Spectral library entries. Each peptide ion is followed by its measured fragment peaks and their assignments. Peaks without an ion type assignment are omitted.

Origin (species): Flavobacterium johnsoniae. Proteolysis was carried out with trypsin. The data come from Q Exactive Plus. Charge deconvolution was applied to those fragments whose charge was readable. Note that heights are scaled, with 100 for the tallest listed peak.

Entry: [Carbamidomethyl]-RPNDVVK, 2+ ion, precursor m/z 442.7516
72.081|59.96 imm. V
84.081|13.62 imm. K-NH3
129.102|22.36 y1-H2O
130.086|24.66 y1-NH3
147.113|44.24 y1
228.170|1.84 y2-H2O
246.181|13.01 y2
345.249|5.65 y3
523.226|1.26 b4-NH3
540.252|82.91 b4
611.326|6.08 a5
639.320|56.25 b5
671.370|2.21 y6
710.394|19.15 a6
738.388|34.57 b6
884.494|100.00 precursor
Est. probability: 0.85